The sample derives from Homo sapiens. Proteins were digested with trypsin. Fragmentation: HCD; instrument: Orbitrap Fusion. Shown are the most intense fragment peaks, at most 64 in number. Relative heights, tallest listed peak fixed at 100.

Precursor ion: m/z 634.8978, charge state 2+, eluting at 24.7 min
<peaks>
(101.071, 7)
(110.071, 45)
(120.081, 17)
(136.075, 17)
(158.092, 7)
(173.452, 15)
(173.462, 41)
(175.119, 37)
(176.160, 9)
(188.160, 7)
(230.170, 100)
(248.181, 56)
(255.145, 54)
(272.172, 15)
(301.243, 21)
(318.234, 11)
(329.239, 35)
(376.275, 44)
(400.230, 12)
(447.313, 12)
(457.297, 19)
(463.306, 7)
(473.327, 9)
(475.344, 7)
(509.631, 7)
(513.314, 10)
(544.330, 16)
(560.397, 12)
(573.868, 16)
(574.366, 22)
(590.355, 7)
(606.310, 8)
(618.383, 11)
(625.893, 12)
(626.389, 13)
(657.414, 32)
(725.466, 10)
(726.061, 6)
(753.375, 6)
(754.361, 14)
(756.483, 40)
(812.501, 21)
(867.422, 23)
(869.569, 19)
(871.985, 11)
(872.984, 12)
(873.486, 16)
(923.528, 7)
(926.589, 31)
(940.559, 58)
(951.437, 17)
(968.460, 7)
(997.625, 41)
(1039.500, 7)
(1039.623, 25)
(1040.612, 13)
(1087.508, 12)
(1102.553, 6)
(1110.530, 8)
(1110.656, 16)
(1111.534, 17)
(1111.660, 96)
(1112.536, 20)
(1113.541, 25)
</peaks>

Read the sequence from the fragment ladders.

Precursor neutral mass is 1267.781 Da (m/z 634.8978, charge state 2+).

The y ladder begins at 19.018 (water plus a proton) and is read from the C-terminus:
y1 175.119: +156.101 = R
y2 272.172: +97.053 = P
y(n) 400.230: +128.058 = a gap that may be Q, or A + G (this step gives no order)
y(n) 513.314: +113.084 = L/I
y(n) 725.466: +212.152 = a gap that may be L/I + V (this step gives no order)
y(n) 812.501: +87.035 = S
y(n) 940.559: +128.058 = Q
The last y ion falls 328.23 short of MH+, which corresponds to V with the terminal +229.16

Series: b; read from: N-terminus; start: a proton (1.007):
b1 329.239: +328.232 = V with the terminal +229.16
b2 457.297: +128.058 = Q
b3 544.330: +87.033 = S
b4 657.414: +113.084 = L/I
b5 756.483: +99.069 = V
b6 869.569: +113.086 = L/I
b7 926.589: +57.020 = G
b8 997.625: +71.036 = A
Last b ion to whole peptide (MH+, less water): 253.15 = a gap that may be P + R (this step gives no order)

The match is (tmt)-VQSLVLGAPR (calculated mass 1267.782 Da). The ladders do not distinguish L from I.

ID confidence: very high, 99%
Matched peaks:
m/z 101.071: immonium Q
m/z 158.092: y1-NH3
m/z 175.119: y1
m/z 230.170: cleaved tag
m/z 255.145: y2-NH3
m/z 272.172: y2
m/z 301.243: a1
m/z 329.239: b1
m/z 400.230: y4
m/z 457.297: b2
m/z 513.314: y5
m/z 544.330: b3
m/z 625.893: precursor-H2O++
m/z 626.389: precursor-NH3++
m/z 657.414: b4
m/z 725.466: y7
m/z 756.483: b5
m/z 812.501: y8
m/z 869.569: b6
m/z 923.528: y9-NH3
m/z 926.589: b7
m/z 940.559: y9
m/z 997.625: b8